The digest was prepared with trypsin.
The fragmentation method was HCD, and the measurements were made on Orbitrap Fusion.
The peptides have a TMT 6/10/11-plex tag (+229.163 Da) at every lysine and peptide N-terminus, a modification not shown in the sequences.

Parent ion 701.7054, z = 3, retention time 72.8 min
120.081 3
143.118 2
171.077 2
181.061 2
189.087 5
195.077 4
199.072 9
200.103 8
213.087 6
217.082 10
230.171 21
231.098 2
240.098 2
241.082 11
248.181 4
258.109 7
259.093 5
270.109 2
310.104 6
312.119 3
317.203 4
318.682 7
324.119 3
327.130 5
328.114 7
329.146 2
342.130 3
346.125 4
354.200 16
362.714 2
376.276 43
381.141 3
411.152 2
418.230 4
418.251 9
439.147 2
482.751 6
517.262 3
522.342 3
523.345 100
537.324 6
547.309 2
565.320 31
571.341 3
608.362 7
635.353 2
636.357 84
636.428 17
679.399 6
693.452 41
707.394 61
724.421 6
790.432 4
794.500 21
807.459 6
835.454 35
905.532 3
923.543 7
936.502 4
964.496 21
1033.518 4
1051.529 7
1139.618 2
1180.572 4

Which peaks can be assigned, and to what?
376.276 y1
523.345 y2
636.428 y3
693.452 y4
794.500 y5
923.543 y6
1139.618 y8
317.203 b1
418.251 b2
565.320 b3
636.357 b4
707.394 b5
835.454 b6
964.496 b7
1051.529 b8
1180.572 b9
905.532 y6-H2O
547.309 b3-H2O
1033.518 b8-H2O
537.324 a3
608.362 a4
679.399 a5
807.459 a6
936.502 a7
189.087 int ES-CO
199.072 int ES-H2O
200.103 int AQ
213.087 int ET-H2O
217.082 int ES
231.098 int ET
240.098 int QE-H2O
241.082 int EE-H2O
258.109 int QE
259.093 int EE
328.114 int ESE-H2O
329.146 int AQE
346.125 int ESE
120.081 imm. F
230.171 tag ion

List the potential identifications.
STFAAQESEETGIFK
Posterior probability: 99%

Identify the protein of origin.
Ryanodine receptor (RyR, Q24498), residues 4837 to 4851; the same sequence is also encoded elsewhere (other genes: 1).